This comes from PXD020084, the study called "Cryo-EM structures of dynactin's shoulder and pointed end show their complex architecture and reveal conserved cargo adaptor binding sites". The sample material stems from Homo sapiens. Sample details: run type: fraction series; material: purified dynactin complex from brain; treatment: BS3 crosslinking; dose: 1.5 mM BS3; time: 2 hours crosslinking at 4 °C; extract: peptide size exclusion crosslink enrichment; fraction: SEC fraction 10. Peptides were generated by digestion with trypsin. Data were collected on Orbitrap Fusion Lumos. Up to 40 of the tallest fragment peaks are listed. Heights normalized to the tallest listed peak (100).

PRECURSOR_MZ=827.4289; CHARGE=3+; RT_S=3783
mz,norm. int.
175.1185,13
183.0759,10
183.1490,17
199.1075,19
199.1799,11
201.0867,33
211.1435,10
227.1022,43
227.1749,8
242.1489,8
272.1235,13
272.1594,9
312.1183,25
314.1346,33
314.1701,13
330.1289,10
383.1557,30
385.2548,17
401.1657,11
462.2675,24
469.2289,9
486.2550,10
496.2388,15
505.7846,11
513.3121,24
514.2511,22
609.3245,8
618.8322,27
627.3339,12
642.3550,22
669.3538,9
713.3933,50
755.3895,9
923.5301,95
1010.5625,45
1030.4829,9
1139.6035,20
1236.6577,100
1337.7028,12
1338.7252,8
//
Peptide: EAEALLQSMGLTPESPIAEQPLR
Assignment confidence: high
Could also be: none in contention
Modified residues: none
Calculated monoisotopic mass: 2479.2628 Da
Precursor error: +0.8 ppm
Explained intensity: 98%
Bonds covered: 17 of 22
Observed mass: 2479.265 Da
Order not shown by the fragments: E1-A2, S8-G10, P16-I17, P21-L22
Identified fragments: 175.1185 -> y1; 183.0759 -> b2-H2O; 183.1490 -> internal PI-CO; 199.1075 -> internal TP; 199.1799 -> internal LL-CO; 201.0867 -> b2; 211.1435 -> internal PI; 227.1022 -> internal PE; 227.1749 -> internal LL; 242.1489 -> internal LQ; 272.1235 -> internal AEA; 272.1594 -> internal GLT; 312.1183 -> b3-H2O; 314.1346 -> internal PES; 314.1701 -> internal EAL; 330.1289 -> b3; 383.1557 -> b4-H2O; 385.2548 -> y3; 401.1657 -> b4; 462.2675 -> y8(2+); 486.2550 -> a5; 496.2388 -> b5-H2O; 505.7846 -> y9(2+); 513.3121 -> y4; 514.2511 -> b5; 609.3245 -> b6-H2O; 618.8322 -> y11(2+); 627.3339 -> b6; 642.3550 -> y5; 669.3538 -> y12(2+); 713.3933 -> y6; 755.3895 -> b7; 923.5301 -> y8; 1010.5625 -> y9; 1030.4829 -> b10; 1139.6035 -> y10; 1236.6577 -> y11; 1337.7028 -> y12